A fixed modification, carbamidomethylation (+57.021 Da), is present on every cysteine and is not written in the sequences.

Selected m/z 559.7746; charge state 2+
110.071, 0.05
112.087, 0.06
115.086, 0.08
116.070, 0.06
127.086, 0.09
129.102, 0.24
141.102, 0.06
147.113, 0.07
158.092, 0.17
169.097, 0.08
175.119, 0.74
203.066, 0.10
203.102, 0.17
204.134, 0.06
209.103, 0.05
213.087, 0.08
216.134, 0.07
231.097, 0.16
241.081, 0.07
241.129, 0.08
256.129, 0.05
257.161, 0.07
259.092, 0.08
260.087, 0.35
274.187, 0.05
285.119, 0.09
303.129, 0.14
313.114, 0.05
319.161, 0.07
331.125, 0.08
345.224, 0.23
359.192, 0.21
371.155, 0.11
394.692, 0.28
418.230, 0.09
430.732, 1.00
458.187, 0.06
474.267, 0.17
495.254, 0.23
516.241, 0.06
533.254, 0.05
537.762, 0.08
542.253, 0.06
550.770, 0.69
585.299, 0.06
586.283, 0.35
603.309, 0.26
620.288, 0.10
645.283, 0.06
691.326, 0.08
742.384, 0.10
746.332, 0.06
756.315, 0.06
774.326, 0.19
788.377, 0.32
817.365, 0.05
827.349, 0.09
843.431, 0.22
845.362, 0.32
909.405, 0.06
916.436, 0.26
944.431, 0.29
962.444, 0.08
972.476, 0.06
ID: EETREEAVR, 99%
Mods: none
Theoretical neutral mass: 1117.5364 Da
Error: -1.5 ppm
Explained intensity: 63%
Precursor neutral mass: 1117.535 Da
Residues the ladder does not order: T3-R4
Labelled peaks: 112.087 [imm. R-NH3], 158.092 [y(1)-NH3], 175.119 [y(1)], 231.097 [a(2)], 241.081 [b(2)-H2O], 257.161 [y(2)-NH3], 259.092 [b(2)], 274.187 [y(2)], 345.224 [y(3)], 430.732 [y(7)^2], 474.267 [y(4)], 495.254 [y(8)^2], 516.241 [b(4)], 550.770 [precursor-H2O^2], 585.299 [y(5)-H2O], 586.283 [y(5)-NH3], 603.309 [y(5)], 645.283 [b(5)], 742.384 [y(6)-NH3], 746.332 [a(6)], 756.315 [b(6)-H2O], 774.326 [b(6)], 817.365 [a(7)], 827.349 [b(7)-H2O], 843.431 [y(7)-NH3], 845.362 [b(7)], 916.436 [a(8)], 944.431 [b(8)], 972.476 [y(8)-NH3]

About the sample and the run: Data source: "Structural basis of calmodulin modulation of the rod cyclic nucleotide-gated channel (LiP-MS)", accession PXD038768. organism=Bos taurus. The protease used was trypsin. MS instrument: Orbitrap Exploris 480 | fragmentation: HCD.